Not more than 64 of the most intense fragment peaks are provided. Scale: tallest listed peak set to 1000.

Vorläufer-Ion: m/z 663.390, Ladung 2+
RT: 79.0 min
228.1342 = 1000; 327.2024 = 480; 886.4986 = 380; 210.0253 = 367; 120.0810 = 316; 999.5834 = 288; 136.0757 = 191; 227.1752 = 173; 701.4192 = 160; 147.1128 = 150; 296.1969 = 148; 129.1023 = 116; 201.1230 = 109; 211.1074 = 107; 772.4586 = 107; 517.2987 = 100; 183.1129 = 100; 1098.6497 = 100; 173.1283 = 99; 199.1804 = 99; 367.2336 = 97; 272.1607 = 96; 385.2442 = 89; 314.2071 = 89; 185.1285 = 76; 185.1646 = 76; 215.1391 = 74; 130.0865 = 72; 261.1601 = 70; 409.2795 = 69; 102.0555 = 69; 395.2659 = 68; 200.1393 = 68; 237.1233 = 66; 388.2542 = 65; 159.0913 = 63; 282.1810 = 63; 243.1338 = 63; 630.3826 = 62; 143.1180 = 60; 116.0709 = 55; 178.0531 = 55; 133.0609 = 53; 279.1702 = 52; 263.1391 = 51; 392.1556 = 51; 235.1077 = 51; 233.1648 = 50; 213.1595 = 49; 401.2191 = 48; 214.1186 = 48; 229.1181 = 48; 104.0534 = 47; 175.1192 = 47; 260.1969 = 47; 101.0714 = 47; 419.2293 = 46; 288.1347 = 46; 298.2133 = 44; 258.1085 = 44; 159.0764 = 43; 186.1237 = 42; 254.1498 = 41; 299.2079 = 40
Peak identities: y1 +K at 147.11; y2 +L at 260.20; y3 +Q at 388.25; y4 +E at 517.30; y5 +L at 630.38; y6 +A at 701.42; y7 +A at 772.46; y8 +N at 886.50; y9 +I at 999.58; y10 +V at 1098.65; b2 +LN at 228.13; b3 +V at 327.20; y1-H2O at 129.10; y1-NH3 at 130.09; b2-NH3 at 211.11; a2 at 200.14; a3 at 299.21; int(AL) at 185.13; int(VI-CO) at 185.16; int(NV-CO) at 186.12; int(VI) at 213.16; int(NV) at 214.12; int(LE-CO) at 215.14; int(LE) at 243.13; int(EQ) at 258.11; Imm-Q at 101.07; Imm-E at 102.06
Best hit: LNVINAALEQLK
Confidence: 0.99
Also possible: n/a
Modified residues: none; Matched intensity: 55%; From protein: GB1/RHD3-type G domain-containing protein (PLOB_00006634, A0ABN8NDN4); Position in protein: 35-46; Species: Porites lobata; Measured neutral mass: 1324.765 Da

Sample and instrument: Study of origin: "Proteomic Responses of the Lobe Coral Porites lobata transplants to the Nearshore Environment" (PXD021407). Sample origin: Porites lobata. Reciprocal transplant experiment with lobe coral colonies from a polluted nearshore site and a less polluted offshore site, testing whether the populations are locally adapted. Fragments of three colonies per population were back- or cross-transplanted for 30 days (4 origin-by-site treatments) and the coral host proteome was compared. Coral host S9 fraction in 6 M urea, centrifuged to remove zooxanthellae; reduced, alkylated, trypsin-digested; nanoLC C18 (5-35% acetonitrile, 90 min) on Q Exactive, top-20 DDA, triplicate injections, QC every 5th injection. Conditions of this sample: material: coral fragment; extract: host S9 post-mitochondrial protein fraction, tryptic digest. Cleaved with trypsin. Fragment spectra were generated by HCD and measured on Q Exactive.